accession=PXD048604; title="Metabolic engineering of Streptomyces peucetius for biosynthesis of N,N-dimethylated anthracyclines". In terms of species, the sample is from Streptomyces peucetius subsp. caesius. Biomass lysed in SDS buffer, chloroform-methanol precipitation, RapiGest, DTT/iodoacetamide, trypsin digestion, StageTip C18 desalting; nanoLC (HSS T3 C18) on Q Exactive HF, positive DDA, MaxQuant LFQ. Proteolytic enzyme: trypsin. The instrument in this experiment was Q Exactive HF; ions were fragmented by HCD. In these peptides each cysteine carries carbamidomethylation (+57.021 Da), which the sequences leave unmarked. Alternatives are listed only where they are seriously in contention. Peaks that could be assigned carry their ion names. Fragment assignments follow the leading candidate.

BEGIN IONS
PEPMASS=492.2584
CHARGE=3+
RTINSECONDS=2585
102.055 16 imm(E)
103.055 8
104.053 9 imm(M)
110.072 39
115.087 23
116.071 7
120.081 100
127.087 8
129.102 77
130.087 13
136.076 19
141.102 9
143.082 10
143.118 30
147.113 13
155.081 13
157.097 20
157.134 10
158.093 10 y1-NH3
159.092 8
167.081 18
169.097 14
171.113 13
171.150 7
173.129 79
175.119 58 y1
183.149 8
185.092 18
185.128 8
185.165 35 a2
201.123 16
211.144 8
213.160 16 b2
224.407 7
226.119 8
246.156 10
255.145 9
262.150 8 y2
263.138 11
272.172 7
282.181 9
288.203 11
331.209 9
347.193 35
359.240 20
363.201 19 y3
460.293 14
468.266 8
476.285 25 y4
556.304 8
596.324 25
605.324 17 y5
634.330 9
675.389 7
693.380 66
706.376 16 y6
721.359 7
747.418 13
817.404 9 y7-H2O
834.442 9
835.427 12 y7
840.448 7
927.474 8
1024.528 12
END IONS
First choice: VLAAGPMETELTSR
Conf.: very strong, 99%
Chemical formula: C62H107N17O22S | Matched intensity: 21% | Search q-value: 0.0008 | Protein match: ABC transporter ATP-binding protein (OGH68_07805, A0ABY6I341) | Taxon: Streptomyces peucetius | Measured neutral mass: 1473.753 Da | Order taken from the database: V1-L2, A3-M7